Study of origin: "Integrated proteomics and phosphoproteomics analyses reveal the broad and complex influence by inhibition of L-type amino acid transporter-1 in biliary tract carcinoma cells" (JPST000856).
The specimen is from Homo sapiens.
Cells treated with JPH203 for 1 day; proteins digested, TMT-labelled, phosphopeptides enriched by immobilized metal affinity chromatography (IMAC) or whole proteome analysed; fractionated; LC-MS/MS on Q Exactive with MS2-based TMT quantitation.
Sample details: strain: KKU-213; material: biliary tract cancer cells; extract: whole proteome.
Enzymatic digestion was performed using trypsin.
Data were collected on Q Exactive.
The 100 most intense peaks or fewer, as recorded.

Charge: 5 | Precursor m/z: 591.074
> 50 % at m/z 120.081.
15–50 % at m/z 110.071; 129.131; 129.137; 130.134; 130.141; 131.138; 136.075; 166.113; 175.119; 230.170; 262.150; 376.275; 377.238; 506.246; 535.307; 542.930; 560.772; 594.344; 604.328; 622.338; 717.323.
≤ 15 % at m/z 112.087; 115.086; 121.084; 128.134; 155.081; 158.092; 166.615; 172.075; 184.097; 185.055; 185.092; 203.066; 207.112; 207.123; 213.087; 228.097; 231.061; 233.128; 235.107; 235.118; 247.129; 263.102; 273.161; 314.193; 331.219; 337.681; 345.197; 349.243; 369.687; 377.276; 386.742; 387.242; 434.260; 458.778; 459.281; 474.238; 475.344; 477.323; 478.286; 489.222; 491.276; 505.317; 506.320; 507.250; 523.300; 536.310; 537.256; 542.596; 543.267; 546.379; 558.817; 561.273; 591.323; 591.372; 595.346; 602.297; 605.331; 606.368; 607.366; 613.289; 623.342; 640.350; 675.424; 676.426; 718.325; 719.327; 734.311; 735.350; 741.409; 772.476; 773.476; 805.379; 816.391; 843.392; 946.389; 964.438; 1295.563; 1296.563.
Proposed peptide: [TMT6plex]-FTGSFDDDPDPHRDPYGEEVDRR [confident]
Modifications: a TMT 6/10/11-plex tag on the N-terminus | Chemical formula: C124[13C]4H184N35[15N]O45 | Monoisotopic mass: 2950.3321 Da | Matched intensity: 73% | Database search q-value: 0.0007 | From protein: Protein transport protein Sec16A (SEC16A, O15027) | Residues: 1324-1346 | Species: Homo sapiens | Measured neutral mass: 2950.334 Da | Order not shown by the fragments: F5-D8, P9-D10, P11-D14, P15-E18, V20-D21
What each peak is: 110.071 -> imm H, 112.087 -> imm R-NH3, 120.081 -> imm F, 121.084 -> imm F isotope, 128.134 -> reporter ion, 129.131 -> reporter ion, 129.137 -> reporter ion, 130.134 -> reporter ion, 130.141 -> reporter ion, 131.138 -> reporter ion, 136.075 -> imm Y, 158.092 -> y1-NH3, 166.113 -> y2 2+, 166.615 -> y2 2+ isotope, 175.119 -> y1, 185.092 -> internal DP-CO, 203.066 -> internal DD-CO, 207.112 -> internal SF-CO, 207.123 -> internal PH-CO, 213.087 -> internal DP, 230.170 -> whole tag, 231.061 -> internal DD, 235.107 -> internal SF, 235.118 -> internal PH, 263.102 -> internal FD, 273.161 -> y4 2+, 314.193 -> y2-NH3, 331.219 -> y2, 337.681 -> y5 2+, 349.243 -> a1, 377.238 -> b1, 478.286 -> b2, 506.246 -> internal DPHR, 507.250 -> internal DPHR isotope, 535.307 -> b3, 536.310 -> b3 isotope, 542.596 -> y13 3+, 542.930 -> y13 3+ isotope, 543.267 -> y13 3+ 2nd isotope, 560.772 -> y9 2+, 561.273 -> y9 2+ isotope, 594.344 -> a4, 595.346 -> a4 isotope, 604.328 -> b4-H2O, 605.331 -> b4-H2O isotope, 613.289 -> y15 3+, 622.338 -> b4, 623.342 -> b4 isotope, 718.325 -> internal PDPHRD, 719.327 -> internal PDPHRD isotope, 843.392 -> y7-NH3